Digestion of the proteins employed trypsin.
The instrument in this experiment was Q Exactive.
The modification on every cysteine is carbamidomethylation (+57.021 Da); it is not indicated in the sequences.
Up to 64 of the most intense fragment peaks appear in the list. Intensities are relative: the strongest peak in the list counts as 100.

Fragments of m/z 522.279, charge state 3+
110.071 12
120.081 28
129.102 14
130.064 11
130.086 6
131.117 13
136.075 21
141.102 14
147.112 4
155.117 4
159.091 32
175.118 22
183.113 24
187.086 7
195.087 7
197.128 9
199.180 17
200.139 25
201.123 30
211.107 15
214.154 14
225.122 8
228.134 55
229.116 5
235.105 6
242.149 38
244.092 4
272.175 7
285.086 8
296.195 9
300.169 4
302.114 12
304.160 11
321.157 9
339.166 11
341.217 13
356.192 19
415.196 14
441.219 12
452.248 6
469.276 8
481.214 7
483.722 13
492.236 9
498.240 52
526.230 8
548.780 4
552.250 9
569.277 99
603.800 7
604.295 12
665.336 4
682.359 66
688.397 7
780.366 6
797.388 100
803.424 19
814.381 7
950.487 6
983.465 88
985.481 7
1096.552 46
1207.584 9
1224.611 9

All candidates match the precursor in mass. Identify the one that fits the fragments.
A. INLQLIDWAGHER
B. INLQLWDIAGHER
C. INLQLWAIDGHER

Best fit: B

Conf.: 99%
Fragment annotation: 797.388 y7, 569.277 y5, 983.465 y8, 682.359 y6, 228.134 b2, 498.240 y4, 1096.552 y9, 242.149 int. LQ, 159.091 immonium W, 201.123 int. DI-CO, 200.139 a2, 175.118 y1, 356.192 int. NLQ, 211.107 b2-NH3, 214.154 int. LQ-CO, 415.196 int. LWD, 483.722 y8-NH3^2+, 341.217 b3, 302.114 int. WD, 110.071 immonium H, 441.219 y3, 604.295 y10-NH3^2+, 304.160 y2, 1224.611 y10, 492.236 y8^2+, 1207.584 y10-NH3, 552.250 y5-NH3, 469.276 b4, 481.214 y4-NH3, 272.175 int. LW-CO, 603.800 y10-H2O^2+, 195.087 int. GH, 452.248 b4-NH3, 780.366 y7-NH3, 229.116 int. DI, 665.336 y6-NH3, 548.780 y9^2+, 300.169 int. LW